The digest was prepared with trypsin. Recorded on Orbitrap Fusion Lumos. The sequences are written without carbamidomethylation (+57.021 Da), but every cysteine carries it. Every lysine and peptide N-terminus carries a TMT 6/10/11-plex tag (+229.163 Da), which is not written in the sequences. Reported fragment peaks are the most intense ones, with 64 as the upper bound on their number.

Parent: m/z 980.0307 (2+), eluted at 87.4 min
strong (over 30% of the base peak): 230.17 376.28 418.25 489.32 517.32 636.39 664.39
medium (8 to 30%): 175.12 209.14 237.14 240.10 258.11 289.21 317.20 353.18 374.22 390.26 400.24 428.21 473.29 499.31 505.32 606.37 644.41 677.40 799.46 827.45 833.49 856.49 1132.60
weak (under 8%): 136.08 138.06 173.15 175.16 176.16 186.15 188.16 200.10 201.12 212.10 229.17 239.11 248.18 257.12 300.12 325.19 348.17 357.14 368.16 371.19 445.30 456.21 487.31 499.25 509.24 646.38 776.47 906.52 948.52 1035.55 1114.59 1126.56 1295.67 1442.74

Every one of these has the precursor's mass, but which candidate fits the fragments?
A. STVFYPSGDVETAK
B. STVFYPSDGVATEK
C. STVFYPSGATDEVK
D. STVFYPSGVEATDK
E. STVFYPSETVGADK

B, sequence STVFYPSDGVATEK. b and y ion matches: 13 for A, 17 for B, 11 for C, 11 for D and 11 for E.

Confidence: 0.99
Matched peaks:
Y immonium: 136.08
int TV: 201.12
whole tag: 230.17
a1: 289.21
int PSD: 300.12
b1: 317.20
int PSDG: 357.14
y1: 376.28
a2: 390.26
b2-18: 400.24
b2: 418.25
int PSDGV: 456.21
y2-18: 487.31
a3: 489.32
b3-18: 499.31
y2: 505.32
b3: 517.32
y3: 606.37
a4: 636.39
b4-18: 646.38
b4: 664.39
y4: 677.40
y5: 776.47
a5: 799.46
b5: 827.45
y6: 833.49
y7: 948.52
y8: 1035.55
y9-18: 1114.59
b8: 1126.56
y9: 1132.60
y10: 1295.67
y11: 1442.74